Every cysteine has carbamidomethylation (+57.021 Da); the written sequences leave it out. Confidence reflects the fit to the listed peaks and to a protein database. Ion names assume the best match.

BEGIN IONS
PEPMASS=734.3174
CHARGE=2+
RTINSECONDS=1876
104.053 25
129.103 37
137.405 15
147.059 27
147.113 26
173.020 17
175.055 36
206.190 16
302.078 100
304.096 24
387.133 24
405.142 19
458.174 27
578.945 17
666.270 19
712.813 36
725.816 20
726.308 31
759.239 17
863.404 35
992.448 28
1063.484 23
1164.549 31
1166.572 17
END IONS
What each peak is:
y1 147.113
y7 863.404
y8 992.448
y9 1063.484
y10 1164.549
b1 175.055
b2 304.096
b3 405.142
y1-H2O 129.103
b3-H2O 387.133
b4-H2O 458.174
a1 147.059
parent-NH3(2+) 725.816
M immonium 104.053
Rank 1: (carb)-METAEENEKSEK
How sure: 0.85
Modifications: carbamylation on the N-terminus; Mass error: +0.5 ppm; Explained intensity: 57%; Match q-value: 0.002; Organism: Arabidopsis thaliana; Observed mass: 1466.620 Da

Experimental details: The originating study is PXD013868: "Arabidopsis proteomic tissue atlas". The biological material was derived from Arabidopsis thaliana. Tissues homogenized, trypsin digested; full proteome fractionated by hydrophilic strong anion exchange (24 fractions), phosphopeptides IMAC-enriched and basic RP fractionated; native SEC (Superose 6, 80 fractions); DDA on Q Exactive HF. Conditions of this sample: strain: Columbia-0; genotype: wild type. For digestion, trypsin was used. Instrument and fragmentation method: Q Exactive HF, HCD.